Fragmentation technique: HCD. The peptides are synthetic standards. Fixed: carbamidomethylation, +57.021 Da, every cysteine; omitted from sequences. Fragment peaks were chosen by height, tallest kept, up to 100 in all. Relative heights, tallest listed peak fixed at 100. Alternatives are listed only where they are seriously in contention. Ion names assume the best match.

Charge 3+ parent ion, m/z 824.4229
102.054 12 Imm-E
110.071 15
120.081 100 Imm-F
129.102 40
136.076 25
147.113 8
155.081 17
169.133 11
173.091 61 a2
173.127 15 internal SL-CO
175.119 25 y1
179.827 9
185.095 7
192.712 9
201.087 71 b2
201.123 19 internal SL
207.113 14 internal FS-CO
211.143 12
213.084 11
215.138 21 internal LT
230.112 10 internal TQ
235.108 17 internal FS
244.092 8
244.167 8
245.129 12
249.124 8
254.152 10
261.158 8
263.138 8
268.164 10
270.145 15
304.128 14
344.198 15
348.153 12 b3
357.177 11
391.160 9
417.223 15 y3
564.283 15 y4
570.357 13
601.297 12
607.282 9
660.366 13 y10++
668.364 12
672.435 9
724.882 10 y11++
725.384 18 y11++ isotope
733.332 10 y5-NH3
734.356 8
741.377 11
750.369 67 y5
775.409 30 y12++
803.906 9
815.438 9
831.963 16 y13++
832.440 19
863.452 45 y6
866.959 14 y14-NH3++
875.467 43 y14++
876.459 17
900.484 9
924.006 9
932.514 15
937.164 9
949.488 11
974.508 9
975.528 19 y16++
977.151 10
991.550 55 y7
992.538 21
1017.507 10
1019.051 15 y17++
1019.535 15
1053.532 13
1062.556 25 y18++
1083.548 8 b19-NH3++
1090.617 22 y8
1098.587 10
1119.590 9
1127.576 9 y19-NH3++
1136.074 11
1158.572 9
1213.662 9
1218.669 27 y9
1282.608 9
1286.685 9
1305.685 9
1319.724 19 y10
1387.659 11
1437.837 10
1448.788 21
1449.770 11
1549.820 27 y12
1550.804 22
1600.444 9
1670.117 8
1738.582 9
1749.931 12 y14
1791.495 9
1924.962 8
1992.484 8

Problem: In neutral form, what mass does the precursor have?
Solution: 2470.247 Da, found by subtracting 1.00728 from the m/z and multiplying the difference by 3.

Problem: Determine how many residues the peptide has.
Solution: 21 residues in total.

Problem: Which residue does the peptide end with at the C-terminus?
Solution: Arginine, symbol R.

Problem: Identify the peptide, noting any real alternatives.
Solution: AEFSSSLSLTETQVKIWFQNR (very high)

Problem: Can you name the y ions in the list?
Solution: y1, y3, y4, y5, y6, y7, y8, y9, y10, y11, y12, y13, y14, y16, y17 and y18.

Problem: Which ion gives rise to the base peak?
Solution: The peak at m/z 120.081 is assigned to Imm-F, which represents the immonium ion of phenylalanine.